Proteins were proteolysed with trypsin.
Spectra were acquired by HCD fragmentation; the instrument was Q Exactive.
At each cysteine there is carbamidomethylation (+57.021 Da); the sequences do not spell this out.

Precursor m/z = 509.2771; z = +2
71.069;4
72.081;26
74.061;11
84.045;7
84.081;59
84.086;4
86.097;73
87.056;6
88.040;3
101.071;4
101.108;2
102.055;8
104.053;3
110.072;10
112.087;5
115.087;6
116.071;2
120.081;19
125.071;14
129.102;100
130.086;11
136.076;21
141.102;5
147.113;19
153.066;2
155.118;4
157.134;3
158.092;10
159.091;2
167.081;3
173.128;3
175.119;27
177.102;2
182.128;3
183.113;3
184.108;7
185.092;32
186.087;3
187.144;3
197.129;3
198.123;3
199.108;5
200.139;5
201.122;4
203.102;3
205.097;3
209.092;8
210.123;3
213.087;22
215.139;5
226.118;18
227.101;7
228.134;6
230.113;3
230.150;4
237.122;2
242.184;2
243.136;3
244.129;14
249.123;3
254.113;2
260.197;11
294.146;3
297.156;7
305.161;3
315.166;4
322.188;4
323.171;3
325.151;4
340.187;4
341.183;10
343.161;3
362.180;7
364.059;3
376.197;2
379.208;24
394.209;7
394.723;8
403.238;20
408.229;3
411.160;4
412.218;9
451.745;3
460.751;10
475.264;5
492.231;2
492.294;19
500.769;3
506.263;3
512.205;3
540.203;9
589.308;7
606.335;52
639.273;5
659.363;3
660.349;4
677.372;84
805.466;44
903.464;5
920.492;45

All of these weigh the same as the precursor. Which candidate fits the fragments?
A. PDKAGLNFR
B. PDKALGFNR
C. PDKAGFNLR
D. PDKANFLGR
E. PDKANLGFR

Choice E (PDKANLGFR). Number of matched b and y ions: 11 for A, 10 for B, 10 for C, 11 for D and 13 for E.

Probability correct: 99%
Identified fragments: y1 175.119, y2 322.188, y3 379.208, y4 492.294, y5 606.335, y6 677.372, y7 805.466, y7++ 403.238, y8 920.492, y8++ 460.751, b2 213.087, b3 341.183, b4 412.218, y1-NH3 158.092, y2-NH3 305.161, y3-NH3 362.180, y4-NH3 475.264, y5-NH3 589.308, y6-NH3 660.349, y7-NH3++ 394.723, y8-NH3 903.464, y8-H2O++ 451.745, b3-H2O 323.171, b4-H2O 394.209, a2 185.092, prec-NH3++ 500.769, GF-CO internal 177.102, AN internal 186.087, KA internal 200.139, GF internal 205.097, NL internal 228.134, DK internal 244.129, DKA internal 315.166, imm(K-NH3) 84.081, imm(L/I) 86.097, imm(N) 87.056, imm(D) 88.040, imm(K) 101.108, imm(R-NH3) 112.087, imm(F) 120.081